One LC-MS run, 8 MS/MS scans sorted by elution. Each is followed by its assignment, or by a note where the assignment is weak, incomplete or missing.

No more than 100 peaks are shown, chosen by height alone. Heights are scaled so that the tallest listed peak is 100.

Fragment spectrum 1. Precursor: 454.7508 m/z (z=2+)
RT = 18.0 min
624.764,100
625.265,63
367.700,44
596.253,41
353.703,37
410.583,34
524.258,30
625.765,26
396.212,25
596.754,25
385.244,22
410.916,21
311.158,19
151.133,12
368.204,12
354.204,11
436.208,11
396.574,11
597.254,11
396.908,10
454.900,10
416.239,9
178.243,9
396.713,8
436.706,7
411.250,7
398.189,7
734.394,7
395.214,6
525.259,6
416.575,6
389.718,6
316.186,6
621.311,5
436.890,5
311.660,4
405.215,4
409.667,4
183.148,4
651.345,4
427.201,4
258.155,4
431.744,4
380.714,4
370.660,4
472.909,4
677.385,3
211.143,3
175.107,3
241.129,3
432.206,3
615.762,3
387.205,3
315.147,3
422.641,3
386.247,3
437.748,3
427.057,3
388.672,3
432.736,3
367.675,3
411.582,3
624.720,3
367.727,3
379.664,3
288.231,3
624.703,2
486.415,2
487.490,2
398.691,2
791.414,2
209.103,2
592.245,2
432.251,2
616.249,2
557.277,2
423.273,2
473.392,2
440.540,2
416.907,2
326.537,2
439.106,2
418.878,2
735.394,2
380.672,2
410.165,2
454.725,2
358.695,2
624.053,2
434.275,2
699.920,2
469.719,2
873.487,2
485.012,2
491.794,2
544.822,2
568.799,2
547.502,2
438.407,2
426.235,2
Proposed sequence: TRHEPIGV (confidence 0.99)
PTMs: none | Error: -0.6 ppm | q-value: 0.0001
Labelled peaks: {"175.11": "y2", "385.24": "y4", "651.35": "y6", "258.16": "b2", "395.21": "b3", "524.26": "b4", "621.31": "b5", "311.16": "b5^2", "734.39": "b6", "367.70": "b6^2", "791.41": "b7", "396.21": "b7^2", "241.13": "b2-NH3", "358.70": "b6-H2O^2", "387.21": "b7-H2O^2", "311.66": "b5^2 13C", "368.20": "b6^2 13C", "386.25": "y4 13C", "396.71": "b7^2 13C", "525.26": "b4 13C", "735.39": "b6 13C"}

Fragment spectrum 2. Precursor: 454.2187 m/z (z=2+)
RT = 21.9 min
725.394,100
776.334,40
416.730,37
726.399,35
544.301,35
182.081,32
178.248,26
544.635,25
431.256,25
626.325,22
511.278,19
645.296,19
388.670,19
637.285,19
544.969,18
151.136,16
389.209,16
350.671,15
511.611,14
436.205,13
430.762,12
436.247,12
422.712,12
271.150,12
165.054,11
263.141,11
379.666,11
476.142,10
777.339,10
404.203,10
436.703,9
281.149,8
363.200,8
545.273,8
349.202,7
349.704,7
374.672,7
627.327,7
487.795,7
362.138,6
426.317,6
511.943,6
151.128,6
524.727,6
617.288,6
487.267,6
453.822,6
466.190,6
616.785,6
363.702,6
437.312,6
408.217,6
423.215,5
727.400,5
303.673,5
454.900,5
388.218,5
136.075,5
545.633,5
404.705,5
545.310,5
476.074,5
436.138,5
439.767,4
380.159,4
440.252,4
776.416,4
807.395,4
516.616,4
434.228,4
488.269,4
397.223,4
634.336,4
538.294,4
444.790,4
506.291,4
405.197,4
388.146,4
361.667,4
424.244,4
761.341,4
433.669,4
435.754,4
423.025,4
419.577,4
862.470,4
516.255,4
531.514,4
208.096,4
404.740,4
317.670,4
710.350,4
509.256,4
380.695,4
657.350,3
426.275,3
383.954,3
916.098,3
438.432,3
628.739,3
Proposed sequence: NRTGSEML (confidence 0.80); other (confidence 0.20)
Labelled peaks: {"263.14": "y2", "637.29": "y6", "271.15": "b2", "516.26": "b5", "645.30": "b6", "776.33": "b7", "388.67": "b7^2", "379.67": "b7-H2O^2", "380.16": "b7-NH3^2", "777.34": "b7 13C"}
Probably co-isolated: VPRSGEVY [z=2] - y1 182.08, y2 281.15, b6 626.33, y6 710.35, b7 725.39, y7 807.40

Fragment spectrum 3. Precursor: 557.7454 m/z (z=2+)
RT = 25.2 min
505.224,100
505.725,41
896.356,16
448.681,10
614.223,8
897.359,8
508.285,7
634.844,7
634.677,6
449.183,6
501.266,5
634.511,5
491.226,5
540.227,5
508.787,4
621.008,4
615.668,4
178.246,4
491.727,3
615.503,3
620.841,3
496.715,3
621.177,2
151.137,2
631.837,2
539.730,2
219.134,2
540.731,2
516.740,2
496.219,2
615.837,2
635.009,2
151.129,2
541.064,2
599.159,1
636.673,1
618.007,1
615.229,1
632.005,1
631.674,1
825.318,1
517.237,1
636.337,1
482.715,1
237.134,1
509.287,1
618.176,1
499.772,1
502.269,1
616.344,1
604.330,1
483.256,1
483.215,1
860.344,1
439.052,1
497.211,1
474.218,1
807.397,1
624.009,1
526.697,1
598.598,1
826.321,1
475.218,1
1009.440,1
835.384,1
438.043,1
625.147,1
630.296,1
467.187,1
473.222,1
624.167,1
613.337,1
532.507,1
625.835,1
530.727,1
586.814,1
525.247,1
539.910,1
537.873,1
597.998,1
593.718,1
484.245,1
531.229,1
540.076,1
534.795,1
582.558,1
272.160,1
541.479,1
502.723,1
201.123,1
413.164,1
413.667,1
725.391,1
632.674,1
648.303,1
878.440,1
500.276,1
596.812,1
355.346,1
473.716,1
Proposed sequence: HVDDM(ox)PNALS (confidence 0.99)
PTMs: oxidation on M5 | Error: +0.2 ppm | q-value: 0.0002
Labelled peaks: {"219.13": "y2", "501.27": "y5", "648.30": "y6", "237.13": "b2", "467.19": "b4", "614.22": "b5", "825.32": "b7", "413.16": "b7^2", "896.36": "b8", "448.68": "b8^2", "1009.44": "b9", "505.22": "b9^2", "201.12": "y2-H2O", "272.16": "y3-H2O", "483.26": "y5-H2O", "630.30": "y6-H2O", "860.34": "y8-H2O", "496.22": "b9-H2O^2", "496.72": "b9-NH3^2", "413.67": "b7^2 13C", "449.18": "b8^2 13C", "502.27": "y5 13C", "505.73": "b9^2 13C", "615.23": "b5 13C", "826.32": "b7 13C", "897.36": "b8 13C"}

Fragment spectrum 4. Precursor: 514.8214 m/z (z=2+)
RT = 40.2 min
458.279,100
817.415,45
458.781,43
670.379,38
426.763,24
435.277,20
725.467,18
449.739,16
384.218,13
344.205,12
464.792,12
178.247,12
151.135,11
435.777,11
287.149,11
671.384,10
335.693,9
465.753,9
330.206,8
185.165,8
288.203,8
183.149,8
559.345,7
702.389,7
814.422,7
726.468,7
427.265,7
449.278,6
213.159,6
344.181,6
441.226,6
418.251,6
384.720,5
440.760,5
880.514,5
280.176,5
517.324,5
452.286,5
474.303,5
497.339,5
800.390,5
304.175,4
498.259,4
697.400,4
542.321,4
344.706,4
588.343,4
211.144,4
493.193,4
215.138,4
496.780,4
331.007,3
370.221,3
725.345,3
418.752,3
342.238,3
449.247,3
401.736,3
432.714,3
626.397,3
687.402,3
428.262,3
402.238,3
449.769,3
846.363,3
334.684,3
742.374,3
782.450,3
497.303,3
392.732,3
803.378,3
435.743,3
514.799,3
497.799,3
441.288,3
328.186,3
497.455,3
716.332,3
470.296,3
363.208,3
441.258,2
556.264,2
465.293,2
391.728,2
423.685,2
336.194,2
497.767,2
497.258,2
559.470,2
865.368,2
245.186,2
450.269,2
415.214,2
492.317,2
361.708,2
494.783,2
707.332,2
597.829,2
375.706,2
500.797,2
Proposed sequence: FRVRQPIL (confidence 0.99)
PTMs: none | Error: -0.8 ppm | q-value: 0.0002
Labelled peaks: {"245.19": "y2", "342.24": "y3", "470.30": "y4", "626.40": "y5", "725.47": "y6", "441.29": "y7^2", "304.18": "b2", "559.35": "b4", "280.18": "b4^2", "687.40": "b5", "344.21": "b5^2", "392.73": "b6^2", "449.28": "b7^2", "452.29": "y4-H2O", "287.15": "b2-NH3", "542.32": "b4-NH3", "670.38": "b5-NH3", "335.69": "b5-NH3^2", "384.22": "b6-NH3^2", "880.51": "b7-NH3", "440.76": "b7-NH3^2", "336.19": "b5-NH3^2 13C", "344.71": "b5^2 13C", "384.72": "b6-NH3^2 13C", "441.26": "b7-NH3^2 13C", "671.38": "b5-NH3 13C", "726.47": "y6 13C"}

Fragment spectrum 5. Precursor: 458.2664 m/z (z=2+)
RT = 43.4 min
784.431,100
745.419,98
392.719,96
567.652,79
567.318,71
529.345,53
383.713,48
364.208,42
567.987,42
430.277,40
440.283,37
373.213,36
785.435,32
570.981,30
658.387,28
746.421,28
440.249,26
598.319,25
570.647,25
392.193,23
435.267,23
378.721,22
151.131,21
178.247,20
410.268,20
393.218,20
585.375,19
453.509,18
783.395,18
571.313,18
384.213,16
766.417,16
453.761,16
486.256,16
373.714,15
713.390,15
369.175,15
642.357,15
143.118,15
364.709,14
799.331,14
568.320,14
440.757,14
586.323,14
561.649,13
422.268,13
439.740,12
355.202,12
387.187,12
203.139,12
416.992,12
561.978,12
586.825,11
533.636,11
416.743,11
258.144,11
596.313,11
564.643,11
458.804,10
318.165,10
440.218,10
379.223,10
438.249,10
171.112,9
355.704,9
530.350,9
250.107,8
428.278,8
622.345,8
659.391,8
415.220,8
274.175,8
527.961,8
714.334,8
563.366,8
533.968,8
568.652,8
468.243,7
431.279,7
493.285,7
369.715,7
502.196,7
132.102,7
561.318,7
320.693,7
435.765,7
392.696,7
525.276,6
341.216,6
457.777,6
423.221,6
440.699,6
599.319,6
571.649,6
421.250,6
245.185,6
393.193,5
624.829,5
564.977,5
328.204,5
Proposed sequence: GLSEVRAAL (confidence 0.99)
PTMs: none | Error: -0.3 ppm | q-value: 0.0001
Labelled peaks: {"132.10": "y1", "203.14": "y2", "274.18": "y3", "430.28": "y4", "529.35": "y5", "658.39": "y6", "745.42": "y7", "373.21": "y7^2", "171.11": "b2", "258.14": "b3", "387.19": "b4", "486.26": "b5", "642.36": "b6", "713.39": "b7", "784.43": "b8", "392.72": "b8^2", "320.69": "y6-H2O^2", "364.21": "y7-H2O^2", "369.18": "b4-H2O", "468.24": "b5-H2O", "766.42": "b8-H2O", "383.71": "b8-H2O^2", "143.12": "a2", "364.71": "y7-H2O^2 13C", "373.71": "y7^2 13C", "384.21": "b8-H2O^2 13C", "393.22": "b8^2 13C", "431.28": "y4 13C", "530.35": "y5 13C", "659.39": "y6 13C", "746.42": "y7 13C", "785.44": "b8 13C"}
Probably co-isolated: AMPDSPAEV [z=2] - y3 318.17, y4 415.22, b5 502.20, y7 714.33, b8 799.33

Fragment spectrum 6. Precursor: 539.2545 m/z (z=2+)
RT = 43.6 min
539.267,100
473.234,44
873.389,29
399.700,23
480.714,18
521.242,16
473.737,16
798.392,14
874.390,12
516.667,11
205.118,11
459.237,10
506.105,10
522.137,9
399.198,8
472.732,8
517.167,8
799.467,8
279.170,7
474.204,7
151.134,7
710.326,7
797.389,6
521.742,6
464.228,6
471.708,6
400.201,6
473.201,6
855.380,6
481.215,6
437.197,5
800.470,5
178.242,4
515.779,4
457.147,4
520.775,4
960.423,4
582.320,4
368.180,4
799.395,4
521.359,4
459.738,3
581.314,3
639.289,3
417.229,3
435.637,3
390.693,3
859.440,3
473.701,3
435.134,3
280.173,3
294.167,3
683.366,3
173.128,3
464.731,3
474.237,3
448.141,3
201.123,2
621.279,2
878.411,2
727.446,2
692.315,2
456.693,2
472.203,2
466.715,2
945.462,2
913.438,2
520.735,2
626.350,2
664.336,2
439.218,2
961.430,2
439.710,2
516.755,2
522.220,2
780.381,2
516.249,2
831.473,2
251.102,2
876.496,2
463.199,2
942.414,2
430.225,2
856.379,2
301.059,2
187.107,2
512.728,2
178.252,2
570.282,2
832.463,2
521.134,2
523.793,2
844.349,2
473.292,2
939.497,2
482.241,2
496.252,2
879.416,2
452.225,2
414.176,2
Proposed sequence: EHFPQAYSV (confidence 0.99)
PTMs: none | Error: +1.6 ppm | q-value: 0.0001
Labelled peaks: {"205.12": "y2", "368.18": "y3", "439.22": "y4", "664.34": "y6", "414.18": "b3", "639.29": "b5", "710.33": "b6", "873.39": "b7", "437.20": "b7^2", "960.42": "b8", "480.71": "b8^2", "187.11": "y2-H2O", "621.28": "b5-H2O", "692.32": "b6-H2O", "855.38": "b7-H2O", "942.41": "b8-H2O", "471.71": "b8-H2O^2", "472.20": "b8-NH3^2", "481.22": "b8^2 13C", "856.38": "b7-H2O 13C", "874.39": "b7 13C", "961.43": "b8 13C"}

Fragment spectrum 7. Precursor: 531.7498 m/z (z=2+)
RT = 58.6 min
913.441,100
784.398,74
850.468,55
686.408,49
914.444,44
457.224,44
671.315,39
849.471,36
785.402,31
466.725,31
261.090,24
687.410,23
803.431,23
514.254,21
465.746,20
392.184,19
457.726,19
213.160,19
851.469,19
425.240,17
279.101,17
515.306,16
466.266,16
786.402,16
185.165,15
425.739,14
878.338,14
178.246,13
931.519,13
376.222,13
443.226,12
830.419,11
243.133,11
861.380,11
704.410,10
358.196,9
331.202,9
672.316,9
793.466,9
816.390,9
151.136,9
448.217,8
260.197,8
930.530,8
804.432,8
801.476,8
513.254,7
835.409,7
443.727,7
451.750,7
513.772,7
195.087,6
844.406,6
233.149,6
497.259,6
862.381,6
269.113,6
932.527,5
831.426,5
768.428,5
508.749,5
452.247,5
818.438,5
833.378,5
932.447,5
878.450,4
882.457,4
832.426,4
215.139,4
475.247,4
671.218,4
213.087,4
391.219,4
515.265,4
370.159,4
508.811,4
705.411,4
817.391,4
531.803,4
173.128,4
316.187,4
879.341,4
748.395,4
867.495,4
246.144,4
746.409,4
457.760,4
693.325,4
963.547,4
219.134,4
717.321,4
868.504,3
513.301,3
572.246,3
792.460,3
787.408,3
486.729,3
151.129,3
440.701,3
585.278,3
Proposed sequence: THADFVLEM (confidence 0.99)
PTMs: none | Error: -0.1 ppm | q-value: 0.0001
Labelled peaks: {"279.10": "y2", "392.18": "y3", "572.25": "b5", "671.32": "b6", "784.40": "b7", "913.44": "b8", "457.22": "b8^2", "261.09": "y2-H2O", "448.22": "b8-H2O^2", "457.73": "b8^2 13C", "672.32": "b6 13C", "785.40": "b7 13C", "786.40": "b7 13C2", "787.41": "b7 13C3", "914.44": "b8 13C"}
Probably co-isolated: VLYENALKL [z=2] - b2 213.16, y2 260.20, b3 376.22, b7 803.43, y7 850.47, b8 931.52, y8 963.55

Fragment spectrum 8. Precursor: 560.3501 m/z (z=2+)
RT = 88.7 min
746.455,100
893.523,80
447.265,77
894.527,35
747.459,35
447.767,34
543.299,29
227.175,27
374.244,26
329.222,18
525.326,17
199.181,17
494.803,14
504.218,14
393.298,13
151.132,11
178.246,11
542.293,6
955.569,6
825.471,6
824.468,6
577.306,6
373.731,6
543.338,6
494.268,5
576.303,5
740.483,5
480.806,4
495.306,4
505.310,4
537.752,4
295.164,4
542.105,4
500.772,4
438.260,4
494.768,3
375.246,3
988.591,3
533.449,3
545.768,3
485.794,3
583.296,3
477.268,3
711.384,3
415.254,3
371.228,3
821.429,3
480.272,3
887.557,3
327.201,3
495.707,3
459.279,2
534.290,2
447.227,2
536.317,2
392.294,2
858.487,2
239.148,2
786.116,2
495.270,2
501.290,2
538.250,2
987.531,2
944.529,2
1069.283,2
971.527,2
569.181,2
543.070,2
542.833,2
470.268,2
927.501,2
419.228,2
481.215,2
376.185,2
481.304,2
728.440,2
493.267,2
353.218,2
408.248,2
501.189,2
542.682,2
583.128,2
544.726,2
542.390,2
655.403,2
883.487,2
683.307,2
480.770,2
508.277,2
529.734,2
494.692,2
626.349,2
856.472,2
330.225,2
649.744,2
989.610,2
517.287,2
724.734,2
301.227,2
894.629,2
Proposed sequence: ILFPLRFTL (confidence 0.99)
PTMs: none | Error: +0.4 ppm | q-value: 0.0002
Labelled peaks: {"536.32": "y4", "746.46": "y6", "373.73": "y6^2", "893.52": "y7", "447.27": "y7^2", "227.18": "b2", "374.24": "b3", "740.48": "b6", "887.56": "b7", "988.59": "b8", "494.80": "b8^2", "728.44": "y6-H2O", "438.26": "y7-H2O^2", "485.79": "b8-H2O^2", "199.18": "a2", "375.25": "b3 13C", "447.77": "y7^2 13C", "495.31": "b8^2 13C", "747.46": "y6 13C", "894.53": "y7 13C"}

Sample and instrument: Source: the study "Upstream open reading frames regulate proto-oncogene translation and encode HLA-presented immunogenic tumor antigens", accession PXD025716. Derived from Homo sapiens. Sample details: material: CD34-enriched hematopoietic progenitor cells from mobilized blood; clinical group: benign (no hematological malignancy); extract: HLA class I peptides (W6/32 immunoaffinity); method: nano-LC-MS/MS, Orbitrap Fusion Lumos, CID, positive. The spectra come from peptides that were not subjected to protease digestion. Peptides were fragmented with CID.